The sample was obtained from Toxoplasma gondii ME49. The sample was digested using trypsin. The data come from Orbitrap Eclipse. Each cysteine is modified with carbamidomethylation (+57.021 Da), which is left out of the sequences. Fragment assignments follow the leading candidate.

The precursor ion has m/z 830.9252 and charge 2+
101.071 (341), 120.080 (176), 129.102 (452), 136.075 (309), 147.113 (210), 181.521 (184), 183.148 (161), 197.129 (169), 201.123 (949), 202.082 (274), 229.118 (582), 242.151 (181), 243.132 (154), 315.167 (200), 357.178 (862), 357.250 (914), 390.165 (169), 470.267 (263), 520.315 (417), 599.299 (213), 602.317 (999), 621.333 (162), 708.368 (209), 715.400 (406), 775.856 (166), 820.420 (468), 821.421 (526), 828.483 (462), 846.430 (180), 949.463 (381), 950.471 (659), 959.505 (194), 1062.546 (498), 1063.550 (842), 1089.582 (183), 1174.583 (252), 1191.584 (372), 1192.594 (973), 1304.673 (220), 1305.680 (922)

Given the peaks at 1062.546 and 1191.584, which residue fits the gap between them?
The spacing of 129.038 matches glutamate (E), whose residue mass is 129.043.

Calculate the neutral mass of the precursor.
Multiplying (m/z − 1.00728) by 2 gives a neutral mass of 1659.836 Da.

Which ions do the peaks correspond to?
a2+	201.12
y3+	357.25
b3+	357.18
b2+	229.12
y9+	1062.55
y7+	820.42
y1-H2O+	129.10
y4+	520.32
y8+	949.46
y10+	1191.58
Imm-Q	101.07
Imm-Y	136.08
b4+	470.27
y11+	1304.67
b5+	599.30
y1+	147.11
internal LQ	242.15
internal LE	243.13

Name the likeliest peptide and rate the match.
DLQLEIEGQDYPIK
Confidence in the match: 99%

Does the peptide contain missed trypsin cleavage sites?
None present.